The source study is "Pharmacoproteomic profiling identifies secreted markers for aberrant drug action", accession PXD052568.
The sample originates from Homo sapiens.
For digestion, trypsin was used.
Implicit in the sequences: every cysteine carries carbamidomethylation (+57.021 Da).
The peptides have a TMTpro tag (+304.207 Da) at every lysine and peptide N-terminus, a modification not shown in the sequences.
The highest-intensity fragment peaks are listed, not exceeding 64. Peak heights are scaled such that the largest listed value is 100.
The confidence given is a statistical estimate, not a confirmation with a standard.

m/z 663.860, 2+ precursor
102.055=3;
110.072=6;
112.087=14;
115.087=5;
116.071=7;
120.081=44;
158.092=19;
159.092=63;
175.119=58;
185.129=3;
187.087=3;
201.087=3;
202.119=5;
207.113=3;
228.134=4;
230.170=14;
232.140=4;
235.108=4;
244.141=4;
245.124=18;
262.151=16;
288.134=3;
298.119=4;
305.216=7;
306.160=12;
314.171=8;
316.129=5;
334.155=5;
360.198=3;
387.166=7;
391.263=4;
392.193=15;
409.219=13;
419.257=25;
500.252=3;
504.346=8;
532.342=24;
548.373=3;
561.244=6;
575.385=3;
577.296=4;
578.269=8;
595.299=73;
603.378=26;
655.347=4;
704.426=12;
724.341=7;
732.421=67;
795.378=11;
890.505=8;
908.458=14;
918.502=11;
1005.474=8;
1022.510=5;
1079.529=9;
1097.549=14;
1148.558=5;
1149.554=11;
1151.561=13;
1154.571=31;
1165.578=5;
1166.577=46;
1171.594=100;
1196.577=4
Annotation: 595.299: y4, 732.421: b4, 159.092: Imm-W, 175.119: y1, 120.081: Imm-F, 603.378: b3, 419.257: b1, 532.342: b2, 158.092: y1-NH3, 245.124: y2-NH3, 262.151: y2, 392.193: y3-NH3, 112.087: Imm-R-NH3, 908.458: y7, 409.219: y3, 704.426: a4, 306.160: int(WF-CO), 918.502: b5, 795.378: y6, 578.269: y4-NH3, 504.346: a2, 890.505: a5, 314.171: int(LAE), 305.216: tag ion, 387.166: int(AEW), 724.341: y5, 316.129: int(EW), 334.155: int(WF), 235.108: int(FS), 298.119: int(EW-H2O), 244.141: y2-H2O, 391.263: a1, 655.347: parent-NH3++, 201.087: int(AE), 102.055: Imm-E, 185.129: int(LA), 575.385: a3, 288.134: int(EW-CO), 500.252: int(LAEW), 207.113: int(FS-CO)
Call: NLAEWFSR
Match confidence: secure, 99%
Intensity explained: 67%
Bonds covered: 7 of 7
From protein: NLR family member X1 (NLRX1, Q86UT6)
Species: Homo sapiens
Observed mass: 1325.705 Da